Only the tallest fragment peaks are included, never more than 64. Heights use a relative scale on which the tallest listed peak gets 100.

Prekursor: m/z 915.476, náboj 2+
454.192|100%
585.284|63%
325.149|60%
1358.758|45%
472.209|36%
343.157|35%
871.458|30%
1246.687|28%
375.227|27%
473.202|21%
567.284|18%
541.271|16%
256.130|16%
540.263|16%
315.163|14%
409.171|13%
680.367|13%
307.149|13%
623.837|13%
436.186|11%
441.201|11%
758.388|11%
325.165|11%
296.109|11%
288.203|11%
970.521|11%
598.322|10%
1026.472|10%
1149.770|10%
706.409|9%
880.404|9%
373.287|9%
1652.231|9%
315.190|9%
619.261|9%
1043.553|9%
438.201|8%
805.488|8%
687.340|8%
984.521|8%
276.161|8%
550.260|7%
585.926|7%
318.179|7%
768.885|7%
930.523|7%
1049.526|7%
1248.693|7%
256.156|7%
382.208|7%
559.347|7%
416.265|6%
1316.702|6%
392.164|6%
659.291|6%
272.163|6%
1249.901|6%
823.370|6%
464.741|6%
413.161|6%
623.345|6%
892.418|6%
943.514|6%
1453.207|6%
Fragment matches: y3 (375.227) | y5 (559.347) | y6 (706.409) | y7 (805.488) | y11^2+ (623.345) | y12 (1358.758) | b2 (256.130) | b3 (343.157) | b4 (472.209) | b5 (585.284) | b3-H2O (325.149) | b4-H2O (454.192) | b5-H2O (567.284) | a3 (315.163) | int PVDE (441.201) | int PVDEVF (687.340)
Likeliest peptide: (+27.99)-INSELPVDEVFAIVEK
Conf.: strong
Modified residues: formylation on the N-terminus; Elemental formula: C83H132N18O28; Calculated monoisotopic mass: 1828.9458 Da; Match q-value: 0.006; Observed mass: 1828.937 Da; Stretches of unproven order: I1-N2, P6-E9, A12-I13, V14-K16

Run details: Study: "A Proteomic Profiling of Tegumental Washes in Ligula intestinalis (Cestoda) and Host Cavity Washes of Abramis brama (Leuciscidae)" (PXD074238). Recorded for this sample: extract: PBS wash with protease inhibitors. Digestion: trypsin. Spectrometer: timsTOF Pro.